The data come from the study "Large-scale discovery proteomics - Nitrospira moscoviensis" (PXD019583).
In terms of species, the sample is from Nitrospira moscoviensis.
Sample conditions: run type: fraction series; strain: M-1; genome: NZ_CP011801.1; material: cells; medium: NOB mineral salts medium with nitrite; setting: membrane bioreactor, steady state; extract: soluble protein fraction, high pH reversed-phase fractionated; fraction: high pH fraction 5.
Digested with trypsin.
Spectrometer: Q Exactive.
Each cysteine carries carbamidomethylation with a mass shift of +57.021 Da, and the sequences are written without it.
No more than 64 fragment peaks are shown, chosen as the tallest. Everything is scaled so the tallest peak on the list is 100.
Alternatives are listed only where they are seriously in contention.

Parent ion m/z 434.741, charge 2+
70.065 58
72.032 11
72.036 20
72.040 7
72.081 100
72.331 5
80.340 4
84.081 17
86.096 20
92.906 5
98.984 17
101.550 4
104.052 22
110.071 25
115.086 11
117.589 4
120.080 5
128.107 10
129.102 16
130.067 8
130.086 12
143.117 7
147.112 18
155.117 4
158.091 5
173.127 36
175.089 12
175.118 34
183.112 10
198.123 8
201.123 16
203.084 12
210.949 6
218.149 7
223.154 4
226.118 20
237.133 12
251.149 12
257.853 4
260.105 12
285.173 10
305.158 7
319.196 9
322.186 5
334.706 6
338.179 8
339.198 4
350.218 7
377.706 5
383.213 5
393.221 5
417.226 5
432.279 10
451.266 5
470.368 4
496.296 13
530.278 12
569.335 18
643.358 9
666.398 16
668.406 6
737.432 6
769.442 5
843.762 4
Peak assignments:
175.118 y1 +R
383.213 y3 +AH
496.296 y4 +L
666.398 y6 +GI
737.432 y7 +A
203.084 b2 +MA
260.105 b3 +G
158.091 y1-NH3
175.089 a2
322.186 internal LAH
86.096 imm(L/I)
104.052 imm(M)
110.071 imm(H)
ID: MAGILAHR (0.98)
Mods: none
Molecular formula: C37H65N13O9S
Calculated mass: 867.4749 Da
Intensity explained: 23%
Backbone bonds with an ion: 6 of 7
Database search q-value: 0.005
From protein: DNA 3'-5' helicase (NITMOv2_2264, A0A0K2GCJ6)
Measured neutral mass: 867.467 Da
Order not shown by the fragments: A6-H7